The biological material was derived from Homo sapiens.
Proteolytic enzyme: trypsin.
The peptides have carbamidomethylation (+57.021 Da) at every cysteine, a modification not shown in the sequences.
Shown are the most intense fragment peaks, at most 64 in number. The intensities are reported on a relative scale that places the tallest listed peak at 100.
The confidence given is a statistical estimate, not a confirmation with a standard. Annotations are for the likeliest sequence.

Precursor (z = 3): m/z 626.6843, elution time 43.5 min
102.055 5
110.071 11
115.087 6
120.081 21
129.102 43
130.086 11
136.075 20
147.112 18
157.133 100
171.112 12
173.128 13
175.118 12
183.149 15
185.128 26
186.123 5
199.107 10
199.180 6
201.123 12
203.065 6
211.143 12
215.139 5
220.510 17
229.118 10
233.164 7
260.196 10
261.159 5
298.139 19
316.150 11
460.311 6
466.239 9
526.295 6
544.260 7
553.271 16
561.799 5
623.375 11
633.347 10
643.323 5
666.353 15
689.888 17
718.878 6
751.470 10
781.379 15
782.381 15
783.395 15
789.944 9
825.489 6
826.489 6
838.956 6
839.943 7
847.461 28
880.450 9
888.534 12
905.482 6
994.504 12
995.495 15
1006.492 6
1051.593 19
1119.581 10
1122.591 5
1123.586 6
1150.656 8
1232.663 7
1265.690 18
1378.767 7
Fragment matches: y(1) at 147.112 | y(2) at 260.196 | y(4) at 460.311 | y(5) at 623.375 | y(6) at 751.470 | y(7) at 888.534 | y(8) at 1051.593 | y(8)(2+) at 526.295 | y(9) at 1150.656 | y(10) at 1265.690 | y(10)(2+) at 633.347 | y(11) at 1378.767 | y(11)(2+) at 689.888 | y(13)(2+) at 789.944 | y(14)(2+) at 847.461 | b(2) at 185.128 | y(1)-H2O at 129.102 | y(1)-NH3 at 130.086 | y(14)-NH3(2+) at 838.956 | a(2) at 157.133 | int(SI-CO) at 173.128 | int(SI) at 201.123 | int(N(+0.98)S) at 203.065 | int(LN(+0.98)) at 229.118 | int(LN(+0.98)S-H2O) at 298.139 | int(LN(+0.98)S) at 316.150 | imm(H) at 110.071 | imm(Y) at 136.075
Best hit: ALN(+0.98)SIIDVYHKYSLIK
P(correct): 99%
Lower-ranked matches: -
Mods: deamidation on N3 | Chemical formula: C88H140N20O25 | Monoisotopic mass: 1877.0299 Da | Matched intensity: 58% | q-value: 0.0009 | Taxon: Homo sapiens | Neutral mass: 1877.031 Da